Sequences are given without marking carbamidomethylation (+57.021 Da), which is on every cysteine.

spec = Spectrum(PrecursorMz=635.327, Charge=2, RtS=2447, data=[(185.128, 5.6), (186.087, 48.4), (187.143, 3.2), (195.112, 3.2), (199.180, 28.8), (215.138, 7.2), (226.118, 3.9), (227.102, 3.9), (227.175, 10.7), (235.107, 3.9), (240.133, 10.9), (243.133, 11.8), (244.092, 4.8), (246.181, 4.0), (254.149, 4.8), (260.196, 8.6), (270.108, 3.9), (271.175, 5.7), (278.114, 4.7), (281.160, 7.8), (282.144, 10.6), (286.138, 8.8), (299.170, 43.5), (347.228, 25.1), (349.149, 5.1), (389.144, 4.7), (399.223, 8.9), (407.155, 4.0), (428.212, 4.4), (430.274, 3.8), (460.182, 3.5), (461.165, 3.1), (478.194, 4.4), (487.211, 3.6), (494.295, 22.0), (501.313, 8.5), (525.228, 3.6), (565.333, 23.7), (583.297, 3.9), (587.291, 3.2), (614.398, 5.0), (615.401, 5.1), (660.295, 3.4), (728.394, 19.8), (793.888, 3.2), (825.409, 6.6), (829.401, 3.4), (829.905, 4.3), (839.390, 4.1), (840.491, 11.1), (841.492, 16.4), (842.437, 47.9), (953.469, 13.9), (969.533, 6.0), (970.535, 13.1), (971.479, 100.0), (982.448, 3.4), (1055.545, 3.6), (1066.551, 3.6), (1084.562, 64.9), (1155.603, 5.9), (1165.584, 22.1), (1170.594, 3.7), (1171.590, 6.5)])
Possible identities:
* NALENYAFSLK, 99%
Mods: none; Intensity explained: 69%; Bond coverage: 9 of 10; Source protein: Endoplasmic reticulum chaperone BiP (CTHT_0044200, G0S916); Precursor neutral mass: 1268.639 Da
Fragment matches: y2 260.20, y3 347.23, y4 494.30, y5 565.33, y6 728.39, y7 842.44, y8 971.48, y9 1084.56, y10 1155.60, b2 186.09, b3 299.17, b4 428.21, y7-NH3 825.41, y8-H2O 953.47, y9-H2O 1066.55, b3-H2O 281.16, b3-NH3 282.14, b5-NH3 525.23, a3 271.18, internal AL 185.13, internal LE-CO 215.14, internal YA 235.11, internal LE 243.13, internal EN 244.09, internal NY 278.11, internal NYA 349.15, internal ENY-H2O 389.14, internal ENY 407.16, internal ENYA 478.19

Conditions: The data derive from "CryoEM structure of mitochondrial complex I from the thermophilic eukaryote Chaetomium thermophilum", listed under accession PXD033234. The sample analysed here came from Thermochaetoides thermophila. Sample conditions: material: purified mitochondrial complex I. Cleavage enzyme: trypsin. Instrument used: Orbitrap Fusion Lumos. Fragmentation used: HCD.